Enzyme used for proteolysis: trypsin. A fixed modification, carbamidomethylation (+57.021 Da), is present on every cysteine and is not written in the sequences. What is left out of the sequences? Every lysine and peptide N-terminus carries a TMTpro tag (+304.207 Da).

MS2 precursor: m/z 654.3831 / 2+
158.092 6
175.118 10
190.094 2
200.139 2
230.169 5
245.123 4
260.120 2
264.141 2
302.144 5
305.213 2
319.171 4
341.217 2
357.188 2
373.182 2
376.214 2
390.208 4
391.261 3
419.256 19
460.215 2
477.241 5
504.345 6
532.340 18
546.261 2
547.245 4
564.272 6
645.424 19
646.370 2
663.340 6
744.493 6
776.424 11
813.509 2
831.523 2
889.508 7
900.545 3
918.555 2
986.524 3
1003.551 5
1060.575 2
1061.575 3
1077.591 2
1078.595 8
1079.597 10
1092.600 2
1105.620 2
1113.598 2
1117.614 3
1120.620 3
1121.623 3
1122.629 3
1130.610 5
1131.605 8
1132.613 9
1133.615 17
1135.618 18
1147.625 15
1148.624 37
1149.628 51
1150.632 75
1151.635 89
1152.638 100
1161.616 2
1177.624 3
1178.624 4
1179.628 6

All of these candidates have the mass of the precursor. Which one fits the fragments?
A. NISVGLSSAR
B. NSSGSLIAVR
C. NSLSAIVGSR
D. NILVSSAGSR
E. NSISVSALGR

Answer: D

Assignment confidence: confident
Fragment annotation: y1 at 175.12 | y3 at 319.17 | y4 at 390.21 | y5 at 477.24 | y6 at 564.27 | y7 at 663.34 | y8 at 776.42 | y9 at 889.51 | b1 at 419.26 | b2 at 532.34 | b3 at 645.42 | b4 at 744.49 | b5 at 831.52 | b6 at 918.56 | y1-NH3 at 158.09 | y2-NH3 at 245.12 | y3-NH3 at 302.14 | y4-NH3 at 373.18 | y5-NH3 at 460.22 | y6-H2O at 546.26 | y6-NH3 at 547.25 | b5-H2O at 813.51 | b6-H2O at 900.55 | a1 at 391.26 | a2 at 504.35 | intact tag at 305.21